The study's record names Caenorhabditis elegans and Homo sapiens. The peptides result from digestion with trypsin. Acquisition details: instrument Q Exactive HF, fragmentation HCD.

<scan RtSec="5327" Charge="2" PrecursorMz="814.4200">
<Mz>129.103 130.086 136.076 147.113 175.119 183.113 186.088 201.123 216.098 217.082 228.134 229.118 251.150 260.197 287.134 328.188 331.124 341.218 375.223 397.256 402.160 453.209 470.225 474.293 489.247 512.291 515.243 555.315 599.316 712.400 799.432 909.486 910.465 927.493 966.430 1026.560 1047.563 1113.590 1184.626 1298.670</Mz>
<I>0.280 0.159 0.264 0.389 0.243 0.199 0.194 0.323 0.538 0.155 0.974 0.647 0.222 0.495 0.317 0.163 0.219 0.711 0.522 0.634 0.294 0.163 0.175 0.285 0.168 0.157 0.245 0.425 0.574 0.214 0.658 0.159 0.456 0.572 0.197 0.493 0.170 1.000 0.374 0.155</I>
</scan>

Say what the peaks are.
147.113 (y1 +K), 260.197 (y2 +L), 397.256 (y3 +H), 599.316 (y5 +SD), 712.400 (y6 +I), 799.432 (y7 +S), 927.493 (y8 +Q), 1026.560 (y9 +V), 1113.590 (y10 +S), 1184.626 (y11 +A), 1298.670 (y12 +N), 229.118 (b2 +LD), 515.243 (b5 +TNA), 129.103 (y1-H2O), 130.086 (y1-NH3), 909.486 (y8-H2O), 910.465 (y8-NH3), 201.123 (a2), 186.088 (NA internal), 216.098 (TN internal), 217.082 (DT internal), 228.134 (VQ internal), 251.150 (HL internal), 287.134 (TNA internal), 331.124 (DTN internal), 402.160 (DTNA internal), 453.209 (ISDH internal)

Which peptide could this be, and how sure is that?
LDTNASVQSISDHLK (prob. 0.99)